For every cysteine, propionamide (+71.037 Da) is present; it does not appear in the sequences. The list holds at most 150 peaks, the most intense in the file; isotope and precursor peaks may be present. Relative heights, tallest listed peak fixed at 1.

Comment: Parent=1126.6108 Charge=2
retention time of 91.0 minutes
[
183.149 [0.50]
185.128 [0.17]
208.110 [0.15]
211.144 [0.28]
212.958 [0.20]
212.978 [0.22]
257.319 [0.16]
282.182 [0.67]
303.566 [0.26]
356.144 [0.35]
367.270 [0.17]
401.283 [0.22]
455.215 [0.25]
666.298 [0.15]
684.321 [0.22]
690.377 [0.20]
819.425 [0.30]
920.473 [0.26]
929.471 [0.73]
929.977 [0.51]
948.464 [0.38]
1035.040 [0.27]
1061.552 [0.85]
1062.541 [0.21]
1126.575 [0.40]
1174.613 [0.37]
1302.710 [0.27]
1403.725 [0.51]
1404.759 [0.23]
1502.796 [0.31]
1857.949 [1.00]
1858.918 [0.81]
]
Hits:
  ALPLPEEVTQILEESSDLIR, fairly high, 90%
Modified residues: none
Formula: C99H166N24O35
Calculated monoisotopic mass: 2251.1947 Da
Error: +5.5 ppm
Intensity explained: 72%
Backbone bonds with an ion: 12 of 19
Neutral mass: 2251.207 Da
Peak labels: 183.149 LP-CO internal, 185.128 b2+, 211.144 LP internal, 282.182 b3+, 356.144 PEE internal, 401.283 y3+, 455.215 PEEV internal, 684.321 PEEVTQ internal, 690.377 y6+, 819.425 y7+, 920.473 y16-H2O++, 929.471 y16++, 929.977 y16++ 13C, 948.464 y8+, 1061.552 y9+, 1174.613 y10+, 1302.710 y11+, 1403.725 y12+, 1502.796 y13+, 1857.949 y16+

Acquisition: Sampled organism(s): Bos taurus. Digestion of the proteins employed trypsin. Which instrument? Q Exactive HF.